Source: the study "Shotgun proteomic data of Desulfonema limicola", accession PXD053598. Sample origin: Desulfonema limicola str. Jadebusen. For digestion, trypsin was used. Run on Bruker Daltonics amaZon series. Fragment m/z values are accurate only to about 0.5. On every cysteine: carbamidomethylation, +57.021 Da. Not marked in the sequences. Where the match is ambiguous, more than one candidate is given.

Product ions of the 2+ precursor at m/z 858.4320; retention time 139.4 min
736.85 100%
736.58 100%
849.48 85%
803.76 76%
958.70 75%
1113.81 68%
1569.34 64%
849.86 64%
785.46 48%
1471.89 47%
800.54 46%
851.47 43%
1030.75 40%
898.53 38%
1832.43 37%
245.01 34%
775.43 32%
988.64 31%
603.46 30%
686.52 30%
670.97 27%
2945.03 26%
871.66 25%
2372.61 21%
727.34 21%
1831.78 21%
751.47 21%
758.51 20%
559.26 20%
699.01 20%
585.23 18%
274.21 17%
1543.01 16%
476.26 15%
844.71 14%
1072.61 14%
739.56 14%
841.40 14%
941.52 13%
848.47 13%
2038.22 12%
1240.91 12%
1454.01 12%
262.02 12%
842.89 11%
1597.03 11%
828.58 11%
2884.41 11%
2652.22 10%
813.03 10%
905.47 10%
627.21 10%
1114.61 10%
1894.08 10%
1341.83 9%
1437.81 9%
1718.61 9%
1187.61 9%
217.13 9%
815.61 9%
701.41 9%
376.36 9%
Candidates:
1. DVTLTDISANPITLDK [95%]
Mods: none | Formula: C74H126N18O28 | Calculated monoisotopic mass: 1714.8989 Da | Precursor mass error: -28.8 ppm | Matched intensity: 28% | Bonds covered: 8 of 15 | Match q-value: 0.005 | Source protein: Cohesin domain-containing protein (dnl_46010, A0A975GIR9) | Stretches of unproven order: D1-V2, T3-I7, P11-I12, D15-K16
Fragment matches: y2 = 262.02, y4 = 476.26, y6 = 686.52, y7 = 800.54, y8 = 871.66, y9 = 958.70, y14 2+ = 751.47, b7 = 758.51, b10 = 1030.75, b12 = 1240.91, b13 = 1341.83, y9-NH3 = 941.52, y11-H2O 2+ = 585.23, b6-H2O = 627.21, b9-H2O = 898.53, b14-NH3 = 1437.81, parent-H2O 2+ = 849.48